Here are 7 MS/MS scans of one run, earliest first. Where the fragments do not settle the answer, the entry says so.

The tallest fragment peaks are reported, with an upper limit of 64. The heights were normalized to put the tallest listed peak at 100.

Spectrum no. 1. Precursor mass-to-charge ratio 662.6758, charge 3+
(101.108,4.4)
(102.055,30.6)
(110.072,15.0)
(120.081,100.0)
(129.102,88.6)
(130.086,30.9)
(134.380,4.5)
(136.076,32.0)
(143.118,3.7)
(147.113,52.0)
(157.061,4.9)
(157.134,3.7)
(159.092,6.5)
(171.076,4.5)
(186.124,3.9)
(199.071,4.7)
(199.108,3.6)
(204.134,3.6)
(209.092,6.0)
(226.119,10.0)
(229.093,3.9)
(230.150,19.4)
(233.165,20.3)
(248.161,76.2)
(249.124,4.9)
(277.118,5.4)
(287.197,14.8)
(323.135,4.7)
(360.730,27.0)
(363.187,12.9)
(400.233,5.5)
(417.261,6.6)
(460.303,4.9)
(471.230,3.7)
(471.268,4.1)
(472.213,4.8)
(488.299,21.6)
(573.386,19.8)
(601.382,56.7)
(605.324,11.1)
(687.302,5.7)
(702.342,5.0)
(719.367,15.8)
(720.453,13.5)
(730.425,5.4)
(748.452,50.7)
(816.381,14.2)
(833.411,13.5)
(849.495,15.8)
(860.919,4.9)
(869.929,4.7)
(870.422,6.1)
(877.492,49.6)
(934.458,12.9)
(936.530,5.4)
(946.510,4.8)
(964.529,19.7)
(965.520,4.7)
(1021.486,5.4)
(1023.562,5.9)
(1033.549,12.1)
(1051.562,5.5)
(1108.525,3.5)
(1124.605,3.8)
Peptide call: FIRALFESSTNNNKDTK with an M+1 precursor
Assignment confidence: 0.99
Chemical formula: C86H137N25O29
Theoretical neutral mass: 1984.0014 Da
Intensity explained: 82%
Neutral mass: 1985.006 Da (M+1 peak)
Stretches of unproven order: F1-R3, N13-K14
Ion assignments:
(101.108,4.4) = imm(K)
(102.055,30.6) = imm(E)
(110.072,15.0) = ?
(120.081,100.0) = imm(F)
(129.102,88.6) = y(1)-H2O
(130.086,30.9) = y(1)-NH3
(134.380,4.5) = ?
(136.076,32.0) = ?
(143.118,3.7) = ?
(147.113,52.0) = y(1)
(157.061,4.9) = ?
(157.134,3.7) = ?
(159.092,6.5) = ?
(171.076,4.5) = ?
(186.124,3.9) = ?
(199.071,4.7) = ?
(199.108,3.6) = ?
(204.134,3.6) = ?
(209.092,6.0) = ?
(226.119,10.0) = ?
(229.093,3.9) = int. NN
(230.150,19.4) = y(2)-H2O
(233.165,20.3) = a(2)
(248.161,76.2) = y(2)
(249.124,4.9) = int. FE-CO
(277.118,5.4) = int. FE
(287.197,14.8) = ?
(323.135,4.7) = ?
(360.730,27.0) = ?
(363.187,12.9) = y(3)
(400.233,5.5) = b(3)-NH3
(417.261,6.6) = b(3)
(460.303,4.9) = a(4)
(471.230,3.7) = int. NNNK
(471.268,4.1) = b(4)-NH3
(472.213,4.8) = int. NNKD
(488.299,21.6) = b(4)
(573.386,19.8) = a(5)
(601.382,56.7) = b(5)
(605.324,11.1) = y(5)
(687.302,5.7) = ?
(702.342,5.0) = y(6)-NH3
(719.367,15.8) = y(6)
(720.453,13.5) = a(6)
(730.425,5.4) = ?
(748.452,50.7) = b(6)
(816.381,14.2) = y(7)-NH3
(833.411,13.5) = y(7)
(849.495,15.8) = a(7)
(860.919,4.9) = b(15)-NH3++
(869.929,4.7) = ?
(870.422,6.1) = ?
(877.492,49.6) = b(7)
(934.458,12.9) = y(8)
(936.530,5.4) = a(8)
(946.510,4.8) = b(8)-H2O
(964.529,19.7) = b(8)
(965.520,4.7) = ?
(1021.486,5.4) = y(9)
(1023.562,5.9) = a(9)
(1033.549,12.1) = b(9)-H2O
(1051.562,5.5) = b(9)
(1108.525,3.5) = y(10)
(1124.605,3.8) = ?

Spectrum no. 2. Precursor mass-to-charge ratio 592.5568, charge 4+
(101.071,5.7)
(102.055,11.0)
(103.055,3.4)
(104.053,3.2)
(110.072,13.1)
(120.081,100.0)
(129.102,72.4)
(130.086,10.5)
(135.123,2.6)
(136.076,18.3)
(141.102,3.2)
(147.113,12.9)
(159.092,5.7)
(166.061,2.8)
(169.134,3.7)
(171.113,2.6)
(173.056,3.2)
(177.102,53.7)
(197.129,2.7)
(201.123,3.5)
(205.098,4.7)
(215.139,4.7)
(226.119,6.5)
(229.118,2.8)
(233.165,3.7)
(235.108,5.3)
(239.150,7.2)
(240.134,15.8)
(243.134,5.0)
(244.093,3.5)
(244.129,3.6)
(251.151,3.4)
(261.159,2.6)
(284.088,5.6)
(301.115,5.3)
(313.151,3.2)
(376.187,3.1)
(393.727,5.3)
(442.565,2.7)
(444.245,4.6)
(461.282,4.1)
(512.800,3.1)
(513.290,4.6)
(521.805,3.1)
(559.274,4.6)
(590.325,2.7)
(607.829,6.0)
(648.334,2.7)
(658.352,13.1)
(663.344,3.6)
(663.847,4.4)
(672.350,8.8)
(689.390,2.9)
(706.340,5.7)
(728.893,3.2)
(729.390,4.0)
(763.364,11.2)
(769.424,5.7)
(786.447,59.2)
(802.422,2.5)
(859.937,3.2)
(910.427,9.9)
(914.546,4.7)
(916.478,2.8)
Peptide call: GFSDKLDFLEGDQKPVERSAK with an M+1 precursor
Assignment confidence: 0.99
Chemical formula: C104H164N28O35
Theoretical neutral mass: 2365.1914 Da
Intensity explained: 80%
Neutral mass: 2366.198 Da (M+1 peak)
Stretches of unproven order: G1-F2, S3-K5, G11-D12, R18-A20
Ion assignments:
(101.071,5.7) = imm(Q)
(102.055,11.0) = imm(E)
(103.055,3.4) = ?
(104.053,3.2) = ?
(110.072,13.1) = ?
(120.081,100.0) = imm(F)
(129.102,72.4) = y(1)-H2O
(130.086,10.5) = y(1)-NH3
(135.123,2.6) = ?
(136.076,18.3) = ?
(141.102,3.2) = ?
(147.113,12.9) = y(1)
(159.092,5.7) = ?
(166.061,2.8) = ?
(169.134,3.7) = int. PV-CO
(171.113,2.6) = ?
(173.056,3.2) = int. GD
(177.102,53.7) = a(2)
(197.129,2.7) = int. PV
(201.123,3.5) = y(2)-NH3
(205.098,4.7) = b(2)
(215.139,4.7) = int. LE-CO
(226.119,6.5) = ?
(229.118,2.8) = int. LD
(233.165,3.7) = int. FL-CO
(235.108,5.3) = int. FS
(239.150,7.2) = ?
(240.134,15.8) = ?
(243.134,5.0) = int. LE
(244.093,3.5) = int. DQ
(244.129,3.6) = int. DK
(251.151,3.4) = ?
(261.159,2.6) = int. FL
(284.088,5.6) = ?
(301.115,5.3) = int. GDQ
(313.151,3.2) = ?
(376.187,3.1) = int. LDF
(393.727,5.3) = y(7)++
(442.565,2.7) = ?
(444.245,4.6) = int. SDKL
(461.282,4.1) = y(4)
(512.800,3.1) = y(9)-H2O++
(513.290,4.6) = y(9)-NH3++
(521.805,3.1) = y(9)++
(559.274,4.6) = ?
(590.325,2.7) = y(5)
(607.829,6.0) = y(11)++
(648.334,2.7) = b(6)
(658.352,13.1) = ?
(663.344,3.6) = y(12)-H2O++
(663.847,4.4) = y(12)-H2O++ 13C
(672.350,8.8) = y(12)++
(689.390,2.9) = y(6)
(706.340,5.7) = ?
(728.893,3.2) = y(13)++
(729.390,4.0) = y(13)++ 13C
(763.364,11.2) = b(7)
(769.424,5.7) = y(7)-NH3
(786.447,59.2) = y(7)
(802.422,2.5) = y(14)++
(859.937,3.2) = y(15)++
(910.427,9.9) = b(8)
(914.546,4.7) = y(8)
(916.478,2.8) = y(16)++

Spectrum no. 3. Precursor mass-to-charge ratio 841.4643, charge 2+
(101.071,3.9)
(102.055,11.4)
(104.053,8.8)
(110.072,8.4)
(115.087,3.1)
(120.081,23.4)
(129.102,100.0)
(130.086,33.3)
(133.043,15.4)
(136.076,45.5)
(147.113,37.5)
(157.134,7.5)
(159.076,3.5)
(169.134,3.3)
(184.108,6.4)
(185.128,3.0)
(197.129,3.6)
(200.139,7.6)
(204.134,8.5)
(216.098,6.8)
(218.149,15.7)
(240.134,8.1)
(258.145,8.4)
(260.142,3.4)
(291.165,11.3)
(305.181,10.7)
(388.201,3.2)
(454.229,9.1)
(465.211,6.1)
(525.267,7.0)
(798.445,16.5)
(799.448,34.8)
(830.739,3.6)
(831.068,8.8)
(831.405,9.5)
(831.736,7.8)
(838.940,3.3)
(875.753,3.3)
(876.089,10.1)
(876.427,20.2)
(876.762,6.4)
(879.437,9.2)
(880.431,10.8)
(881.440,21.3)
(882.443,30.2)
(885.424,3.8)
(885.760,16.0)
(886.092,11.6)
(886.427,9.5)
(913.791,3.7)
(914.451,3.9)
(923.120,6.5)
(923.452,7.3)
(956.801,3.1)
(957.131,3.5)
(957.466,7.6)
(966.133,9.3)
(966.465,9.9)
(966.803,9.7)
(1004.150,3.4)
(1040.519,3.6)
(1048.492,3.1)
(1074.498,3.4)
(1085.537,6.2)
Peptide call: ALNTKLDLSSLAYSGK with an M+1 precursor
Assignment confidence: 0.60
Lower-ranked matches: anything else (0.40)
Neutral mass: 1680.914 Da (M+1 peak)
Ion assignments:
(101.071,3.9) = ?
(102.055,11.4) = ?
(104.053,8.8) = ?
(110.072,8.4) = ?
(115.087,3.1) = ?
(120.081,23.4) = ?
(129.102,100.0) = y(1)-H2O
(130.086,33.3) = y(1)-NH3
(133.043,15.4) = ?
(136.076,45.5) = imm(Y)
(147.113,37.5) = y(1)
(157.134,7.5) = a(2)
(159.076,3.5) = ?
(169.134,3.3) = ?
(184.108,6.4) = ?
(185.128,3.0) = b(2)
(197.129,3.6) = ?
(200.139,7.6) = ?
(204.134,8.5) = y(2)
(216.098,6.8) = ?
(218.149,15.7) = ?
(240.134,8.1) = ?
(258.145,8.4) = ?
(260.142,3.4) = ?
(291.165,11.3) = y(3)
(305.181,10.7) = ?
(388.201,3.2) = ?
(454.229,9.1) = y(4)
(465.211,6.1) = ?
(525.267,7.0) = y(5)
(798.445,16.5) = ?
(799.448,34.8) = ?
(830.739,3.6) = ?
(831.068,8.8) = ?
(831.405,9.5) = ?
(831.736,7.8) = ?
(838.940,3.3) = ?
(875.753,3.3) = ?
(876.089,10.1) = ?
(876.427,20.2) = ?
(876.762,6.4) = ?
(879.437,9.2) = ?
(880.431,10.8) = ?
(881.440,21.3) = ?
(882.443,30.2) = ?
(885.424,3.8) = ?
(885.760,16.0) = ?
(886.092,11.6) = ?
(886.427,9.5) = ?
(913.791,3.7) = ?
(914.451,3.9) = ?
(923.120,6.5) = ?
(923.452,7.3) = ?
(956.801,3.1) = ?
(957.131,3.5) = ?
(957.466,7.6) = ?
(966.133,9.3) = ?
(966.465,9.9) = ?
(966.803,9.7) = ?
(1004.150,3.4) = ?
(1040.519,3.6) = y(10)
(1048.492,3.1) = ?
(1074.498,3.4) = ?
(1085.537,6.2) = ?

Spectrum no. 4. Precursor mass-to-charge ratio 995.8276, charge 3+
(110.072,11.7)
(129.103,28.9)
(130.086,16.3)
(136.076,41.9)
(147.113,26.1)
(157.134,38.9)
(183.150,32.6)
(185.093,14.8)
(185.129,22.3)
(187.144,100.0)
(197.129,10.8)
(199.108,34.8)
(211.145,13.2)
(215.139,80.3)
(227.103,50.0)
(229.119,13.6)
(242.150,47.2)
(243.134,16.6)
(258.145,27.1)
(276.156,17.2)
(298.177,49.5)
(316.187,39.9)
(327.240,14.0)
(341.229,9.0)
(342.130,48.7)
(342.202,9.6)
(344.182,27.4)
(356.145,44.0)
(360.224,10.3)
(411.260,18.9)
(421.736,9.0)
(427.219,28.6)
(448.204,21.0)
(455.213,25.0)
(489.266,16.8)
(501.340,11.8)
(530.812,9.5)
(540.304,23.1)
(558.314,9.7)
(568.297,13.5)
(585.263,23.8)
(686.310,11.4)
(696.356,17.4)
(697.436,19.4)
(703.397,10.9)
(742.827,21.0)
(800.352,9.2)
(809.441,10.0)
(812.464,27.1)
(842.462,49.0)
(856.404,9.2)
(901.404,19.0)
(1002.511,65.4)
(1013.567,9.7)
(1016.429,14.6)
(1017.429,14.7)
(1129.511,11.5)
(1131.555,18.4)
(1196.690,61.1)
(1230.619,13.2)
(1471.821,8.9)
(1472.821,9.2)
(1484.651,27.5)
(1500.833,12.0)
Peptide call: ALRKLDDYLNSPLPEEIDTNTHGDEK with an M+2 precursor
Assignment confidence: 0.95
Chemical formula: C128H203N35O47
Theoretical neutral mass: 2982.4571 Da
Intensity explained: 35%
Neutral mass: 2984.461 Da (M+2 peak)
Stretches of unproven order: A1-L2, K4-D6, Y8-L13, P14-E16, G23-D24
Ion assignments:
(110.072,11.7) = imm(H)
(129.103,28.9) = y(1)-H2O
(130.086,16.3) = y(1)-NH3
(136.076,41.9) = imm(Y)
(147.113,26.1) = y(1)
(157.134,38.9) = a(2)
(183.150,32.6) = ?
(185.093,14.8) = ?
(185.129,22.3) = b(2)
(187.144,100.0) = ?
(197.129,10.8) = ?
(199.108,34.8) = ?
(211.145,13.2) = ?
(215.139,80.3) = ?
(227.103,50.0) = ?
(229.119,13.6) = ?
(242.150,47.2) = ?
(243.134,16.6) = ?
(258.145,27.1) = y(2)-H2O
(276.156,17.2) = y(2)
(298.177,49.5) = int. SPL
(316.187,39.9) = ?
(327.240,14.0) = ?
(341.229,9.0) = b(3)
(342.130,48.7) = ?
(342.202,9.6) = ?
(344.182,27.4) = ?
(356.145,44.0) = int. PEE
(360.224,10.3) = ?
(411.260,18.9) = ?
(421.736,9.0) = ?
(427.219,28.6) = ?
(448.204,21.0) = y(4)
(455.213,25.0) = ?
(489.266,16.8) = ?
(501.340,11.8) = ?
(530.812,9.5) = ?
(540.304,23.1) = ?
(558.314,9.7) = ?
(568.297,13.5) = ?
(585.263,23.8) = y(5)
(686.310,11.4) = y(6)
(696.356,17.4) = ?
(697.436,19.4) = b(6)
(703.397,10.9) = ?
(742.827,21.0) = y(13)++
(800.352,9.2) = y(7)
(809.441,10.0) = ?
(812.464,27.1) = b(7)
(842.462,49.0) = ?
(856.404,9.2) = ?
(901.404,19.0) = y(8)
(1002.511,65.4) = ?
(1013.567,9.7) = ?
(1016.429,14.6) = y(9)
(1017.429,14.7) = y(9) 13C
(1129.511,11.5) = y(10)
(1131.555,18.4) = ?
(1196.690,61.1) = ?
(1230.619,13.2) = ?
(1471.821,8.9) = ?
(1472.821,9.2) = ?
(1484.651,27.5) = y(13)
(1500.833,12.0) = ?

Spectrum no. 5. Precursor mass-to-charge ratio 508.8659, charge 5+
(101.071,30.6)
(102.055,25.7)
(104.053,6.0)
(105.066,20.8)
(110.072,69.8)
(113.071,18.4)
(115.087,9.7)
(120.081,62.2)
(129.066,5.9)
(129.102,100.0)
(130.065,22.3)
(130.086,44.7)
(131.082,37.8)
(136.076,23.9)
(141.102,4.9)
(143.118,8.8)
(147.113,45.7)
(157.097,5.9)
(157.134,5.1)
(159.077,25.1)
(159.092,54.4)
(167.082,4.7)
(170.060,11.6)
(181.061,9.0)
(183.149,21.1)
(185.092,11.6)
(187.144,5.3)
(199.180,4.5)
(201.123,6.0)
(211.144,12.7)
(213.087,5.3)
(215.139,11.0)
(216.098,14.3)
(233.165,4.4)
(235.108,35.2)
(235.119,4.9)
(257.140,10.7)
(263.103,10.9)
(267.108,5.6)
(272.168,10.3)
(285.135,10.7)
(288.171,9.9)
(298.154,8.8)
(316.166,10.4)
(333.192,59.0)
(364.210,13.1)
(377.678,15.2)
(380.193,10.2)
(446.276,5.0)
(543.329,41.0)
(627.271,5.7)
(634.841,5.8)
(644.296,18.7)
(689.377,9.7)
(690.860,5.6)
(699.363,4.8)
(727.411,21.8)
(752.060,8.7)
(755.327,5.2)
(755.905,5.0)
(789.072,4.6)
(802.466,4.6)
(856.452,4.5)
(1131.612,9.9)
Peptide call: ASQTREEQVLEHFKEPSPIWK with an M+1 precursor
Assignment confidence: 0.99
Chemical formula: C114H175N31O35
Theoretical neutral mass: 2538.2867 Da
Intensity explained: 71%
Neutral mass: 2539.293 Da (M+1 peak)
Stretches of unproven order: A1-S2, Q3-V9, F13-K14, P16-S17
Ion assignments:
(101.071,30.6) = imm(Q)
(102.055,25.7) = imm(E)
(104.053,6.0) = ?
(105.066,20.8) = ?
(110.072,69.8) = imm(H)
(113.071,18.4) = ?
(115.087,9.7) = ?
(120.081,62.2) = imm(F)
(129.066,5.9) = ?
(129.102,100.0) = y(1)-H2O
(130.065,22.3) = ?
(130.086,44.7) = y(1)-NH3
(131.082,37.8) = a(2)
(136.076,23.9) = ?
(141.102,4.9) = ?
(143.118,8.8) = ?
(147.113,45.7) = y(1)
(157.097,5.9) = int. PS-CO
(157.134,5.1) = ?
(159.077,25.1) = b(2)
(159.092,54.4) = imm(W)
(167.082,4.7) = int. PS-H2O
(170.060,11.6) = ?
(181.061,9.0) = ?
(183.149,21.1) = int. PI-CO
(185.092,11.6) = int. PS
(187.144,5.3) = ?
(199.180,4.5) = ?
(201.123,6.0) = ?
(211.144,12.7) = int. PI
(213.087,5.3) = ?
(215.139,11.0) = ?
(216.098,14.3) = int. SQ
(233.165,4.4) = ?
(235.108,35.2) = ?
(235.119,4.9) = ?
(257.140,10.7) = int. HF-CO
(263.103,10.9) = ?
(267.108,5.6) = int. EH
(272.168,10.3) = y(4)++
(285.135,10.7) = int. HF
(288.171,9.9) = ?
(298.154,8.8) = ?
(316.166,10.4) = y(2)-NH3
(333.192,59.0) = y(2)
(364.210,13.1) = y(6)++
(377.678,15.2) = ?
(380.193,10.2) = int. LEH
(446.276,5.0) = y(3)
(543.329,41.0) = y(4)
(627.271,5.7) = ?
(634.841,5.8) = y(10)++
(644.296,18.7) = ?
(689.377,9.7) = ?
(690.860,5.6) = ?
(699.363,4.8) = y(11)++
(727.411,21.8) = y(6)
(752.060,8.7) = ?
(755.327,5.2) = ?
(755.905,5.0) = y(12)++
(789.072,4.6) = ?
(802.466,4.6) = ?
(856.452,4.5) = y(7)
(1131.612,9.9) = y(9)

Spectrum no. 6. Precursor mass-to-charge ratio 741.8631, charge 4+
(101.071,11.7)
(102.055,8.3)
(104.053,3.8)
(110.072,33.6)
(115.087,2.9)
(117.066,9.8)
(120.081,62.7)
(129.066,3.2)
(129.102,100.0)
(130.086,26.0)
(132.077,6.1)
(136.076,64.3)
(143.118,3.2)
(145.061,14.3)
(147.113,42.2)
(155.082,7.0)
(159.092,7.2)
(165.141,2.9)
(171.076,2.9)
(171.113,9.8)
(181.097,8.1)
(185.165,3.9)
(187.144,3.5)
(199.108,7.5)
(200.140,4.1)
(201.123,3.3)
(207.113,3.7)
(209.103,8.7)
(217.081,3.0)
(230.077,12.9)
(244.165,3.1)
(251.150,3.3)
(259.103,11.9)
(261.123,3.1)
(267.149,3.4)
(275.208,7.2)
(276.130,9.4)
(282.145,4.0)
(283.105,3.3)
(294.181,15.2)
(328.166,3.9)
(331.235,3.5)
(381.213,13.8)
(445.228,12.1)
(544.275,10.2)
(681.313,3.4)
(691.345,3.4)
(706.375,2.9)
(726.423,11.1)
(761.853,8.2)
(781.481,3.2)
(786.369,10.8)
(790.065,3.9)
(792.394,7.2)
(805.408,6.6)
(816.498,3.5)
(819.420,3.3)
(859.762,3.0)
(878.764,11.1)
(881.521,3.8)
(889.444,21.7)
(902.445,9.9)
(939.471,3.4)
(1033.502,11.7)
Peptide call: SGNQYMLHRVIEGTKTDGSPTFYSFK with an M+1 precursor
Assignment confidence: 0.80
Lower-ranked matches: SGNQ(deam)YMLHRVIEGTKTDGSPTFYSFK (0.10); anything else (0.10)
Neutral mass: 2963.423 Da (M+1 peak)
Ion assignments (first sequence):
(101.071,11.7) = imm(Q)
(102.055,8.3) = imm(E)
(104.053,3.8) = imm(M)
(110.072,33.6) = imm(H)
(115.087,2.9) = ?
(117.066,9.8) = a(2)
(120.081,62.7) = imm(F)
(129.066,3.2) = ?
(129.102,100.0) = y(1)-H2O
(130.086,26.0) = y(1)-NH3
(132.077,6.1) = ?
(136.076,64.3) = imm(Y)
(143.118,3.2) = ?
(145.061,14.3) = b(2)
(147.113,42.2) = y(1)
(155.082,7.0) = ?
(159.092,7.2) = ?
(165.141,2.9) = ?
(171.076,2.9) = ?
(171.113,9.8) = int. PT-CO
(181.097,8.1) = int. PT-H2O
(185.165,3.9) = ?
(187.144,3.5) = ?
(199.108,7.5) = int. PT
(200.140,4.1) = ?
(201.123,3.3) = ?
(207.113,3.7) = ?
(209.103,8.7) = ?
(217.081,3.0) = int. TD
(230.077,12.9) = ?
(244.165,3.1) = ?
(251.150,3.3) = int. LH
(259.103,11.9) = b(3)
(261.123,3.1) = ?
(267.149,3.4) = ?
(275.208,7.2) = ?
(276.130,9.4) = ?
(282.145,4.0) = ?
(283.105,3.3) = ?
(294.181,15.2) = y(2)
(328.166,3.9) = ?
(331.235,3.5) = ?
(381.213,13.8) = y(3)
(445.228,12.1) = y(7)++
(544.275,10.2) = y(4)
(681.313,3.4) = ?
(691.345,3.4) = y(5)
(706.375,2.9) = ?
(726.423,11.1) = ?
(761.853,8.2) = ?
(781.481,3.2) = ?
(786.369,10.8) = ?
(790.065,3.9) = ?
(792.394,7.2) = y(6)
(805.408,6.6) = y(21)+++
(816.498,3.5) = ?
(819.420,3.3) = ?
(859.762,3.0) = y(22)+++
(878.764,11.1) = ?
(881.521,3.8) = ?
(889.444,21.7) = y(7)
(902.445,9.9) = y(23)+++
(939.471,3.4) = ?
(1033.502,11.7) = y(9)

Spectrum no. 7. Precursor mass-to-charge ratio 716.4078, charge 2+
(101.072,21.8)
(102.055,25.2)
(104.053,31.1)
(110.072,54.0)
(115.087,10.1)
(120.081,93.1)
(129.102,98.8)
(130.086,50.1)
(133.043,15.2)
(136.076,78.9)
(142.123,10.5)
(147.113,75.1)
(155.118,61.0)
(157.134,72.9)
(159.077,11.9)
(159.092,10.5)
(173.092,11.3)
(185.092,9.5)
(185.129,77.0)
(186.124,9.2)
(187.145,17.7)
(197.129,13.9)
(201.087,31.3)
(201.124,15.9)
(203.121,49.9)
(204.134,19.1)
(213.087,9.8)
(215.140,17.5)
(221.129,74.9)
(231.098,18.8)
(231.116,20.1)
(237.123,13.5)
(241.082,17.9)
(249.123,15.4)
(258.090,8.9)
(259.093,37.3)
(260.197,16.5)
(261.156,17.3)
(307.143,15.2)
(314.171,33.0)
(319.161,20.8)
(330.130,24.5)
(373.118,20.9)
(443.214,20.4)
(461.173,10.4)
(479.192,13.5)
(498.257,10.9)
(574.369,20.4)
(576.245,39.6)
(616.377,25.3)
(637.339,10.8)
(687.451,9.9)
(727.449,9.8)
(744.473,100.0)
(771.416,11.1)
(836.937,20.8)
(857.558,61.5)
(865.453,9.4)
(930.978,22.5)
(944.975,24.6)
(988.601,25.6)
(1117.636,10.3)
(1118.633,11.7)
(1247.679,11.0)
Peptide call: LAEEMLGLARSLK with an M+1 precursor
Assignment confidence: 0.99
Chemical formula: C62H111N17O19S
Theoretical neutral mass: 1429.7963 Da
Intensity explained: 43%
Neutral mass: 1430.801 Da (M+1 peak)
Stretches of unproven order: L1-A2, A9-S11
Ion assignments:
(101.072,21.8) = ?
(102.055,25.2) = imm(E)
(104.053,31.1) = imm(M)
(110.072,54.0) = ?
(115.087,10.1) = ?
(120.081,93.1) = ?
(129.102,98.8) = y(1)-H2O
(130.086,50.1) = y(1)-NH3
(133.043,15.2) = ?
(136.076,78.9) = ?
(142.123,10.5) = ?
(147.113,75.1) = y(1)
(155.118,61.0) = ?
(157.134,72.9) = a(2)
(159.077,11.9) = ?
(159.092,10.5) = ?
(173.092,11.3) = ?
(185.092,9.5) = ?
(185.129,77.0) = b(2)
(186.124,9.2) = ?
(187.145,17.7) = ?
(197.129,13.9) = ?
(201.087,31.3) = ?
(201.124,15.9) = ?
(203.121,49.9) = ?
(204.134,19.1) = ?
(213.087,9.8) = ?
(215.140,17.5) = ?
(221.129,74.9) = ?
(231.098,18.8) = ?
(231.116,20.1) = ?
(237.123,13.5) = ?
(241.082,17.9) = ?
(249.123,15.4) = ?
(258.090,8.9) = ?
(259.093,37.3) = ?
(260.197,16.5) = y(2)
(261.156,17.3) = ?
(307.143,15.2) = ?
(314.171,33.0) = b(3)
(319.161,20.8) = ?
(330.130,24.5) = int. AEE
(373.118,20.9) = ?
(443.214,20.4) = b(4)
(461.173,10.4) = int. AEEM
(479.192,13.5) = ?
(498.257,10.9) = ?
(574.369,20.4) = y(5)
(576.245,39.6) = ?
(616.377,25.3) = ?
(637.339,10.8) = ?
(687.451,9.9) = y(6)
(727.449,9.8) = y(7)-NH3
(744.473,100.0) = y(7)
(771.416,11.1) = ?
(836.937,20.8) = ?
(857.558,61.5) = y(8)
(865.453,9.4) = ?
(930.978,22.5) = ?
(944.975,24.6) = ?
(988.601,25.6) = y(9)
(1117.636,10.3) = y(10)
(1118.633,11.7) = y(10) 13C
(1247.679,11.0) = ?

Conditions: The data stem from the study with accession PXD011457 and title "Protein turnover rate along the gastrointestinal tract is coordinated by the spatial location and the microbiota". The sample originates from Mus musculus. Epithelial cells were lysed in boiling SDS buffer, digested with LysC by FASP and fractionated by SAX into pH fractions. Mucus samples were prepared by FASP with guanidinium chloride. Analysis was by nanoLC-MS/MS on a Q Exactive. Sample details: fraction: SAX fraction pH 3. Fragmentation was carried out by HCD.